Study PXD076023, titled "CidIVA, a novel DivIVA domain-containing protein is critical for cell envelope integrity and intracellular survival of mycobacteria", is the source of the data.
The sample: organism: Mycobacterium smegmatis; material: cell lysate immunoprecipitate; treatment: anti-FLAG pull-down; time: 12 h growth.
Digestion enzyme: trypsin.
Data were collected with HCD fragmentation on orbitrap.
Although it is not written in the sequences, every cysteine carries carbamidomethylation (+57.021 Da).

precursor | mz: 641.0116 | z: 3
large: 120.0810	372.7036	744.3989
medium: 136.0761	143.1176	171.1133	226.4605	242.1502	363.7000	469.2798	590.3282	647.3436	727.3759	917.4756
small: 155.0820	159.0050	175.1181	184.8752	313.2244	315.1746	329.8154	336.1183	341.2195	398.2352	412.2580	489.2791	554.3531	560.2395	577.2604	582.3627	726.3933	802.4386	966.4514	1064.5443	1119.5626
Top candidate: AVAVQLGYDFLPGTTVNR
P(correct): 99%
Modifications: none; Elemental formula: C87H137N23O26; Precursor error: +1.3 ppm; Matched intensity: 88%; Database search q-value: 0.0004; Precursor neutral mass: 1920.013 Da
Identified fragments: 120.0810 imm. F, 136.0761 imm. Y, 143.1176 a2+, 155.0820 int. PG, 171.1133 b2+, 175.1181 y1+, 242.1502 b3+, 313.2244 a4+, 315.1746 y6-H2O++, 336.1183 int. GYD, 341.2195 b4+, 363.7000 y7-H2O++, 372.7036 y7++, 412.2580 int. AVQL, 469.2798 b5+, 489.2791 y4+, 582.3627 b6+, 590.3282 y5+, 647.3436 y6+, 726.3933 y7-H2O+, 727.3759 y7-NH3+, 744.3989 y7+, 802.4386 b8+, 917.4756 b9+, 1064.5443 b10+